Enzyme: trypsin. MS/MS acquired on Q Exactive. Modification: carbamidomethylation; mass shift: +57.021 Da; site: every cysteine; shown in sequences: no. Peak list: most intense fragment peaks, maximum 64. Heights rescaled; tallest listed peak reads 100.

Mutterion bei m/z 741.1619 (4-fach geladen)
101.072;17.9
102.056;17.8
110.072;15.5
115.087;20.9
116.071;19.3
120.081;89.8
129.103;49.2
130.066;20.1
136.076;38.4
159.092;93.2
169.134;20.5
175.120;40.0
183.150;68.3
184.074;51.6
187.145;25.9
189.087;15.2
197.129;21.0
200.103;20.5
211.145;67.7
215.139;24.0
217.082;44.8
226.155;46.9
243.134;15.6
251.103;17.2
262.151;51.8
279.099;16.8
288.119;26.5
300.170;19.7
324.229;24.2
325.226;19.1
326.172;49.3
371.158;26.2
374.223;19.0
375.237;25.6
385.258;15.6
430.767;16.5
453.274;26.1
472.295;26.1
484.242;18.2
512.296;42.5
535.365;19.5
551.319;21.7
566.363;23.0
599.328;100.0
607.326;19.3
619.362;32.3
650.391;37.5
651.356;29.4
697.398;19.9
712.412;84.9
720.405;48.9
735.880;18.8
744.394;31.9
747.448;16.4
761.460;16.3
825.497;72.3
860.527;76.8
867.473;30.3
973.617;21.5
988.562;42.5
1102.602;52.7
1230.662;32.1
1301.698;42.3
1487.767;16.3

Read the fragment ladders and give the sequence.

Precursor m/z 741.1619 at 4+ works out to 2960.618 Da neutral mass.

From a start of water plus a proton (19.018), the y ions read from the C-terminal end:
y1 175.120: +156.102 = R
y2 262.151: +87.031 = S
y3 375.237: +113.086 = L/I
y4 512.296: +137.059 = H
y5 599.328: +87.032 = S
y6 712.412: +113.084 = L/I
y7 825.497: +113.085 = L/I
y8 988.562: +163.065 = Y
y9 1102.602: +114.040 = N
y10 1230.662: +128.060 = Q
y11 1301.698: +71.036 = A
y12 1487.767: +186.069 = W
Gap from the last y ion to MH+: 1473.86 = residues not identified by this step

b series, N-terminal residue first, counted from a proton (1.007):
b2 197.129: +196.122 = a gap that fits P + V (order open)
b3 325.226: +128.097 = K
b5 535.365: +210.139 = a gap that fits L/I + P (order open)
b6 650.391: +115.026 = D
b7 747.448: +97.057 = P
b8 860.527: +113.079 = L/I
b9 973.617: +113.090 = L/I

Between the cleavages of b 973.617 and y 1487.767, by the precursor mass: 501.25 = residues not identified by this step

Partial sequence: [196.122 Da]K[210.139 Da]DPLL[501.25 Da]WAQNYLLSHLSR. L = Leu or Ile.

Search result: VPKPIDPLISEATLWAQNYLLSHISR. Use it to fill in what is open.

196.122: VP, 196.121 by calculation
210.139: PI, 210.137 by calculation
501.25: SEATL, 501.243 by calculation
The peptide's calculated mass is 2960.612 Da.

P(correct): 0.99
Peak assignments: 101.07: imm Q, 102.06: imm E, 110.07: imm H, 136.08: imm Y, 159.09: imm W, 169.13: a2, 175.12: y1, 183.15: int. PI-CO, 187.15: int. TL-CO, 189.09: int. SE-CO, 197.13: b2, 200.10: int. AQ, 211.15: int. PI, 215.14: int. TL, 217.08: int. SE, 226.16: int. PK, 262.15: y2, 288.12: int. SEA, 300.17: y5++, 324.23: int. PLI, 325.23: b3, 326.17: int. PID, 374.22: b7++, 375.24: y3, 430.77: b8++, 512.30: y4, 535.37: b5, 551.32: int. PKPID, 599.33: y5, 607.33: y10-NH3++, 650.39: b6, 651.36: y11++, 712.41: y6, 735.88: y12-NH3++, 744.39: y12++, 747.45: b7, 825.50: y7, 860.53: b8, 973.62: b9, 988.56: y8, 1102.60: y9, 1230.66: y10, 1301.70: y11, 1487.77: y12